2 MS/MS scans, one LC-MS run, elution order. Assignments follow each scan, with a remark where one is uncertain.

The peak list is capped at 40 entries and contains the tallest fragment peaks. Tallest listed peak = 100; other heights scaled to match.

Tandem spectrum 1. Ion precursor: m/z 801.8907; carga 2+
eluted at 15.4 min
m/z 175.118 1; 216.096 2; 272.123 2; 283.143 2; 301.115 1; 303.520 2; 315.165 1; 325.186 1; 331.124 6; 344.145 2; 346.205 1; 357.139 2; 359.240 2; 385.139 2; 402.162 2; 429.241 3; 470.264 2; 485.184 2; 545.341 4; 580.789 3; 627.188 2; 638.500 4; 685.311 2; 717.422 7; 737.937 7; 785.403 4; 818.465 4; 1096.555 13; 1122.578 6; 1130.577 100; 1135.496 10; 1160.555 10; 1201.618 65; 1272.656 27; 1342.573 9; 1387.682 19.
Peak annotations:
ion	m/z
y1 +R	175.118
y3 +LA	359.240
y5 +SV	545.341
y7 +TA	717.422
y8 +T	818.465
y12	1130.577
y13 +A	1201.618
y14 +A	1272.656
y15 +D	1387.682
b2 +TN	216.096
b3 +D	331.124
b4 +A	402.162
b4-17	385.139
int NDA	301.115
int D[-18.0106]GTT	357.139
Top hit: TNDAAGD[-18.0106]GTTTASVLAR (0.70); or TNDAAGDGT[-18.0106]TTASVLAR (0.15)
The fragments leave the site open.
Measured neutral mass: 1601.767 Da

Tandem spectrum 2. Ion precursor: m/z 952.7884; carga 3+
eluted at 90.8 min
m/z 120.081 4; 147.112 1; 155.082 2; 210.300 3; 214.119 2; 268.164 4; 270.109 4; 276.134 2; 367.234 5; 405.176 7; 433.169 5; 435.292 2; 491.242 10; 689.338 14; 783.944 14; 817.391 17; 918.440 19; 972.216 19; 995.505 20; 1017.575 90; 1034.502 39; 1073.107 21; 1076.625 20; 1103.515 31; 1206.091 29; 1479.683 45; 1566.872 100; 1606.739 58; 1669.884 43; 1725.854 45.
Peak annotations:
ion	m/z
y1 +K	147.112
y6	689.338
y8 +GA	817.391
y9 +T	918.440
y11 +GQ	1103.515
b3 +[+27.9949]-SGP	270.109
b4 +Y	433.169
b9	1034.502
b14	1606.739
y14-17	1479.683
a4	405.176
imm(F)	120.081
Top hit: [+27.9949]-SGPYGQIFRPDNFVFGQTGAGNNWAK (0.40)
Measured neutral mass: 2855.343 Da

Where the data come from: The material is from Chlamydomonas reinhardtii. Conditions of this sample: material: cells, membrane-enriched pellet; treatment: UV-B; time: 16 h; medium: High Salt Medium. Digestion protease: trypsin. Mass spectrometer used: Q Exactive HF.